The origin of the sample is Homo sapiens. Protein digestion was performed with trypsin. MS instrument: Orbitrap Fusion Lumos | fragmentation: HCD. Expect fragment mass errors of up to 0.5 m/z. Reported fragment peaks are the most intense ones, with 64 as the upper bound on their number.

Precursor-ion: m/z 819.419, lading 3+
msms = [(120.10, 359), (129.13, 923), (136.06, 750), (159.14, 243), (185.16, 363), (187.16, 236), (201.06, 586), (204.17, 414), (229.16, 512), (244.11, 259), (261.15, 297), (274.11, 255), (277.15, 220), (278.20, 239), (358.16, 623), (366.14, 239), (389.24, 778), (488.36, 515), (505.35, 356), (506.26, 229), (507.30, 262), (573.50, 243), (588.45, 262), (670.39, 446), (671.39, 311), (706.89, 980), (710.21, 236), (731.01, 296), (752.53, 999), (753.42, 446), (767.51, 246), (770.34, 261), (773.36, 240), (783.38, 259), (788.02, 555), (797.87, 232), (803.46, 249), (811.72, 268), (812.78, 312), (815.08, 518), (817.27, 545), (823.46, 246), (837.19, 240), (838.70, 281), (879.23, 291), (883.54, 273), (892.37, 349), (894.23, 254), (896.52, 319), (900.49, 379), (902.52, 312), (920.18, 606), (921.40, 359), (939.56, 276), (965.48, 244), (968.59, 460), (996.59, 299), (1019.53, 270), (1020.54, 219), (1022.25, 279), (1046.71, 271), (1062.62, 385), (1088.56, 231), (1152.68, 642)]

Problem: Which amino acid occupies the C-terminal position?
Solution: K, that is, lysine.

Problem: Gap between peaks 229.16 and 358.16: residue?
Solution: The step is 129.00; glutamate (E) has residue mass 129.04 and matches it.

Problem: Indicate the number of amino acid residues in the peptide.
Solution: It has 24 residues.

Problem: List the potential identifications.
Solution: DIEFIYTAPSSAVCGVSLDVGGKK (confident)

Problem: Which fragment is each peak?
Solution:
120.10: imm F
129.13: y(1)-H2O
136.06: imm Y
229.16: b(2)
358.16: b(3)
389.24: y(4)
488.36: y(5)
505.35: b(4)
752.53: y(16) 2+
788.02: y(17) 2+
803.46: y(8)
838.70: y(18) 2+
902.52: y(9)
920.18: y(19) 2+
1062.62: y(11)

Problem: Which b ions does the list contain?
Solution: b2, b3 and b4.